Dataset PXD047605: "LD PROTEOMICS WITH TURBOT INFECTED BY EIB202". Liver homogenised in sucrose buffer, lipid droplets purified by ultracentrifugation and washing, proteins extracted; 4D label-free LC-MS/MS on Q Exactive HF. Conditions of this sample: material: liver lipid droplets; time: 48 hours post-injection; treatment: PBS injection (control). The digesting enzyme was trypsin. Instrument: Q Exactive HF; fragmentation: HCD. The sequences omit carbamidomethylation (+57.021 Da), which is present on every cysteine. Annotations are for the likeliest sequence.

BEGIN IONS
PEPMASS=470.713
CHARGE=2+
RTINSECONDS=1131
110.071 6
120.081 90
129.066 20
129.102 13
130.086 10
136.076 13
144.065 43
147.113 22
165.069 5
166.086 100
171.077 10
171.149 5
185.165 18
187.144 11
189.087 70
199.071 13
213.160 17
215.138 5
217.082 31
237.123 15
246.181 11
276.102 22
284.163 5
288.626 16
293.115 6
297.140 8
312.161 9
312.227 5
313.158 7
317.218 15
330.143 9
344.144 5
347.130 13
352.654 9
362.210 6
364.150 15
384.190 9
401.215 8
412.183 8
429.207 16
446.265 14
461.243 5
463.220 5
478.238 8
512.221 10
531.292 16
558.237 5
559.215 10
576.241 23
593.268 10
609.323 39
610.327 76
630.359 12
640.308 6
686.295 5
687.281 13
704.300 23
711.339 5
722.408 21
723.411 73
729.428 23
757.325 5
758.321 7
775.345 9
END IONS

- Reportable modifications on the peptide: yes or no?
  Yep: oxidation on M6.

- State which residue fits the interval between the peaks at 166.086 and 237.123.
  Peak-to-peak difference 71.037; matches alanine (A), residue mass 71.037.

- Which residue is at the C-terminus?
  Residue: phenylalanine (F).

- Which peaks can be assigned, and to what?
  166.086 = y(1), 237.123 = y(2), 512.221 = y(4), 129.066 = b(2), 330.143 = b(4), 429.207 = b(5), 576.241 = b(6), 704.300 = b(7), 775.345 = b(8), 412.183 = b(5)-NH3, 558.237 = b(6)-H2O, 559.215 = b(6)-NH3, 640.308 = b(7)-CH4SO, 686.295 = b(7)-H2O, 687.281 = b(7)-NH3, 711.339 = b(8)-CH4SO, 757.325 = b(8)-H2O, 758.321 = b(8)-NH3, 401.215 = a(5), 120.081 = F immonium

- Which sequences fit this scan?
  AGSNVM(+15.99)QAF, near certain, 99%

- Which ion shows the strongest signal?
  The signal at m/z 166.086 corresponds to y(1), namely the last residue (F), charge 1+.

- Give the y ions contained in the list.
  y1, y2 and y4.

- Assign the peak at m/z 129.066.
  Ion b(2) is the peak at m/z 129.066: the first 2 residues (AG), charge 1+.